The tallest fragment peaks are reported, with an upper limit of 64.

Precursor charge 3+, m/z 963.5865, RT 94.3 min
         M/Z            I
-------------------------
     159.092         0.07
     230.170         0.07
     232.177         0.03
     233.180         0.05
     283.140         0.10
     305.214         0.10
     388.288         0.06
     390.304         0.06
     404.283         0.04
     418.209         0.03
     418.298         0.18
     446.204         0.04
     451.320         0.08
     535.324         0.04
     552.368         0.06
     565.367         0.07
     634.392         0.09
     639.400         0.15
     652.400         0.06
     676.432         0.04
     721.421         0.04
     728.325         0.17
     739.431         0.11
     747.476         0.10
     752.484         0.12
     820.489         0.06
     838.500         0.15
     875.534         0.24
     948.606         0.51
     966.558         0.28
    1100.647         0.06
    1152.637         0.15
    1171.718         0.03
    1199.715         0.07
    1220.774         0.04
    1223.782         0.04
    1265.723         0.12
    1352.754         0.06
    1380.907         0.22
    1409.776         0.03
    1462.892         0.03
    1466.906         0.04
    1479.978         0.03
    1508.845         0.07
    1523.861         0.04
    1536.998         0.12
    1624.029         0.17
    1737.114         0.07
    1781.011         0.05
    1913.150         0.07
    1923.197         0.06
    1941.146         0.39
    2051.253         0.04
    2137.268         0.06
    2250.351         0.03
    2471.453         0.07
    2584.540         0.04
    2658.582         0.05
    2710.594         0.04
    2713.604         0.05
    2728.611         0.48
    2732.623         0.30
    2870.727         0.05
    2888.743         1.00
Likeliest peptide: (tmtpro)-IFSSVQWLSGVK(tmtpro)PVLSTK(tmtpro)
Estimated confidence: 99%
Also possible: none
Mods: a TMTpro tag on the N-terminus, a TMTpro tag on K12 and a TMTpro tag on K18
Calculated monoisotopic mass: 2887.7357 Da
Error: +0.7 ppm
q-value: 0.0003
Protein's organism: Rattus norvegicus
Labelled peaks:
451.320 → y1
552.368 → y2
639.400 → y3
752.484 → y4
948.606 → y6
1380.907 → y7
1479.978 → y8
1536.998 → y9
1624.029 → y10
1737.114 → y11
1923.197 → y12
2051.253 → y13
2471.453 → y17
418.298 → b1
565.367 → b2
652.400 → b3
739.431 → b4
838.500 → b5
966.558 → b6
1152.637 → b7
1265.723 → b8
1352.754 → b9
1409.776 → b10
1508.845 → b11
1941.146 → b12
2137.268 → b14
2250.351 → b15
634.392 → b3-H2O
721.421 → b4-H2O
820.489 → b5-H2O
390.304 → a1
1913.150 → a12
2888.743 → parent
676.432 → int(SGVK(tmtpro))
159.092 → immonium W
305.214 → cleaved tag

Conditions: This sample is of Rattus norvegicus origin. Sample conditions: material: hippocampus; time: aged (70 weeks old at start); tmt mix: ethanol gavage and water gavage rats; fraction: 13. Proteolysis: trypsin. Mass spectrometer used: Q Exactive HF.